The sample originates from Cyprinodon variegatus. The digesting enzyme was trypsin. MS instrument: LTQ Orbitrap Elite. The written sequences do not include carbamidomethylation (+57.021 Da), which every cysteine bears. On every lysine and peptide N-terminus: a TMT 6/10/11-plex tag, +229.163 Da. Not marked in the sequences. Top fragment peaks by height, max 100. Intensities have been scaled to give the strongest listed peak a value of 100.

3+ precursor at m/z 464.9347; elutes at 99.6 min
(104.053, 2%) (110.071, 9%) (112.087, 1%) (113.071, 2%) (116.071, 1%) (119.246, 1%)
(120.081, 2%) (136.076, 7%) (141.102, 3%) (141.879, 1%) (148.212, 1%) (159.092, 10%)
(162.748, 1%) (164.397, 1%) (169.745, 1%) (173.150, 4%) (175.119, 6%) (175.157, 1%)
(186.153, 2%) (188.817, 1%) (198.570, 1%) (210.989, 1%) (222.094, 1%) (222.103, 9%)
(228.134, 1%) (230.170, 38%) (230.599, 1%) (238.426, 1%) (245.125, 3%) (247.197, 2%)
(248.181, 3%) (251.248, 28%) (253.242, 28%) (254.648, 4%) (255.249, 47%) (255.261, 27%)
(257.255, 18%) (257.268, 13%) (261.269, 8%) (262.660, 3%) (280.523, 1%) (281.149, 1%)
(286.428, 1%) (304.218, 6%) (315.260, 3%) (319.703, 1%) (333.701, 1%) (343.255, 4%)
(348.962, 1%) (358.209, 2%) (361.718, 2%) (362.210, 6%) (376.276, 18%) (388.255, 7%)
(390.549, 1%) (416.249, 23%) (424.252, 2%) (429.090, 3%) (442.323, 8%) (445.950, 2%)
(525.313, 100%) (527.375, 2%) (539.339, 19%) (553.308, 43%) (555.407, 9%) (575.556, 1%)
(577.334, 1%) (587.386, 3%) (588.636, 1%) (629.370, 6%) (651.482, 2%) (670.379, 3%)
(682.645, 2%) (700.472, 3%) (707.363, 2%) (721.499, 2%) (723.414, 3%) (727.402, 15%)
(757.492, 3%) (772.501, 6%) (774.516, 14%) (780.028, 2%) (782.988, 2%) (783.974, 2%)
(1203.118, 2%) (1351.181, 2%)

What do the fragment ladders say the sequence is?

Charge 3+ and m/z 464.9347 put the neutral mass of the precursor at 1391.782 Da.

y-ion ladder, read starting at the C-terminus, from H2O plus a proton (19.018):
y1 376.276: +357.258 = K(+229.16)
y2 539.339: +163.063 = Y
y3 670.379: +131.040 = M
y4 727.402: +57.023 = G
MH+ minus the last y ion: 665.39 = a stretch of undetermined residues

b series from the N-terminal end, starting value H+ (1.007):
b1 416.249: +415.242 = W with the terminal +229.16
b2 553.308: +137.059 = H
b4 723.414: +170.106 = perhaps A + V, or G + L/I (order unknown)
Delta mass, final b ion to full peptide (MH+ minus water): 651.36 = a stretch of undetermined residues

b 553.308 plus y 727.402 differs from the neutral mass plus two protons by 113.09 = L/I

The spectrum is assigned to WHLGMYK, calculated mass 1391.779 Da. The mass differences alone cannot distinguish L from I.

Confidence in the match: 0.99
Peak labels: {"immonium M": 104.053, "immonium H": 110.071, "immonium Y": 136.076, "immonium W": 159.092, "intact tag": 230.170, "b3++": 333.701, "b4++": 362.210, "y1": 376.276, "a1": 388.255, "b1": 416.249, "a2": 525.313, "y2": 539.339, "b2": 553.308, "y3": 670.379, "b4": 723.414, "y4": 727.402}